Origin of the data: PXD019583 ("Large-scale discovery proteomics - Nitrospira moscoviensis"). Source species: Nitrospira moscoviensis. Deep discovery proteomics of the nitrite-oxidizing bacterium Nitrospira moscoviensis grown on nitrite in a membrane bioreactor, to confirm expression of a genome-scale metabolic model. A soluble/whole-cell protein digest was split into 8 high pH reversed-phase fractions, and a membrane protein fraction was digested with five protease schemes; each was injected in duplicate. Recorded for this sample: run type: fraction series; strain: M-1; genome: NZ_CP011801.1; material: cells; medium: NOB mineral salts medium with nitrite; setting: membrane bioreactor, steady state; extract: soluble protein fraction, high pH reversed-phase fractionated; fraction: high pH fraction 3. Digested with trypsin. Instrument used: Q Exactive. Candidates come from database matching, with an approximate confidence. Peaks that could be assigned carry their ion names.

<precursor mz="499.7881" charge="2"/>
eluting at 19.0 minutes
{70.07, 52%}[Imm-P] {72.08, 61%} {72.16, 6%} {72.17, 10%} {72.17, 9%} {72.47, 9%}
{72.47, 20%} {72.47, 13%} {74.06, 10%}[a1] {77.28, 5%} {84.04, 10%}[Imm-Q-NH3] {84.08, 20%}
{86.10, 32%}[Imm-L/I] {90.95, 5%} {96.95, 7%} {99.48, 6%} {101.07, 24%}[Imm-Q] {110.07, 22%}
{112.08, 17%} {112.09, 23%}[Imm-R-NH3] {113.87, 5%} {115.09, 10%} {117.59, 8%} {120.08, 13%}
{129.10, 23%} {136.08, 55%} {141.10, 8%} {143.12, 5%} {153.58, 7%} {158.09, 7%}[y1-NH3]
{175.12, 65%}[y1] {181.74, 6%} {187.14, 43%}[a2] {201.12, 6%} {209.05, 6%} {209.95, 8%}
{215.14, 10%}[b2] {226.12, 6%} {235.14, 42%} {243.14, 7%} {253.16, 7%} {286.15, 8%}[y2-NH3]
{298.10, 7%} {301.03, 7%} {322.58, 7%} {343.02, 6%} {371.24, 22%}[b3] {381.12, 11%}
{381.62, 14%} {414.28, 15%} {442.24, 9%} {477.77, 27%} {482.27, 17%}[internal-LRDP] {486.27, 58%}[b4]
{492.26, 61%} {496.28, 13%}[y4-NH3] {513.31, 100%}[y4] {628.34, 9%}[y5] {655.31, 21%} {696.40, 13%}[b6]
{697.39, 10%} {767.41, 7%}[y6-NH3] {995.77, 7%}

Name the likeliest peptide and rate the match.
{"TLRDPIQR": "99%"}